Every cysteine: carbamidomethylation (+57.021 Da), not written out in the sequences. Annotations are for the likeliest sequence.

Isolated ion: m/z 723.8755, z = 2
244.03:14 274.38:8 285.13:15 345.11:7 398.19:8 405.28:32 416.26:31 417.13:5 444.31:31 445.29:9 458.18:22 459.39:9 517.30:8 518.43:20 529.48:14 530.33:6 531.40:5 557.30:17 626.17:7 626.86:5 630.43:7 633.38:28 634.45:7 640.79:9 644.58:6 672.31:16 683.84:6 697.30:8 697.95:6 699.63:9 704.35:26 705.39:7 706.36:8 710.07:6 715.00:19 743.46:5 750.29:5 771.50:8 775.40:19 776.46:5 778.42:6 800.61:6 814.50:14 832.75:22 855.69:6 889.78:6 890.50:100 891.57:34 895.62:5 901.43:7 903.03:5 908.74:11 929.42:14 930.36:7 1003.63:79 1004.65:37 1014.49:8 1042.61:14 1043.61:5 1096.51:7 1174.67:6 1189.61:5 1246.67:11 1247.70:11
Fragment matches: 274.38 [y2]; 405.28 [y3]; 518.43 [y4]; 633.38 [y5]; 704.35 [y6]; 775.40 [y7]; 890.50 [y8]; 1003.63 [y9]; 1189.61 [y10]; 1246.67 [y11]; 444.31 [b4]; 557.30 [b5]; 672.31 [b6]; 743.46 [b7]; 814.50 [b8]; 929.42 [b9]; 1042.61 [b10]; 416.26 [a4]; 529.48 [a5]; 901.43 [a9]; 1014.49 [a10]; 715.00 [precursor-H2O²⁺]; 445.29 [b4 isotope]; 634.45 [y5 isotope]; 705.39 [y6 isotope]; 776.46 [y7 isotope]; 891.57 [y8 isotope]; 930.36 [b9 isotope]; 1004.65 [y9 isotope]; 1043.61 [b10 isotope]; 1247.70 [y11 isotope]
Suggested sequence: VTGWLDAADIMVR, confident, 99%
PTMs: none; Elemental formula: C64H103N17O19S; Monoisotopic mass: 1445.7337 Da; Precursor error: +1.9 ppm; Neutral mass: 1445.736 Da; Stretches of unproven order: V1-T2, V12-R13

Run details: Sample origin: Cutibacterium granulosum DSM 20700. The protease here was trypsin. Note that the data were acquired on Orbitrap Fusion Lumos with CID fragmentation. Low-resolution MS/MS; allow 0.5 m/z on fragment masses.